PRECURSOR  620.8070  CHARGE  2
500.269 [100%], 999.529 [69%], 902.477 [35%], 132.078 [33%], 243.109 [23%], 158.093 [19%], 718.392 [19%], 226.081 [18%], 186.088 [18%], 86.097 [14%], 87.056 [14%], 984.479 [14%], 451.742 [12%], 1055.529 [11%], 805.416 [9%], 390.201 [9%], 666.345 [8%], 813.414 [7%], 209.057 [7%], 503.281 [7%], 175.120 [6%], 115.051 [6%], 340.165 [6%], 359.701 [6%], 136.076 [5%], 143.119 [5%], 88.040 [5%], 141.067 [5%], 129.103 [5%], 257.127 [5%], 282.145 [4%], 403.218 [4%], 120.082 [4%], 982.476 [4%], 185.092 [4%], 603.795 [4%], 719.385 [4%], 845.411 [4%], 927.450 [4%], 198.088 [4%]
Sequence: unknown
Observed mass: 1239.599 Da

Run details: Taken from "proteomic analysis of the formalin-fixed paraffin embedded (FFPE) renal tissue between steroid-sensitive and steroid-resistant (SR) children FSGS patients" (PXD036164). Sample source (organism): Homo sapiens. Digestion enzyme: trypsin. Fragmentation by HCD; spectra measured on Q Exactive HF.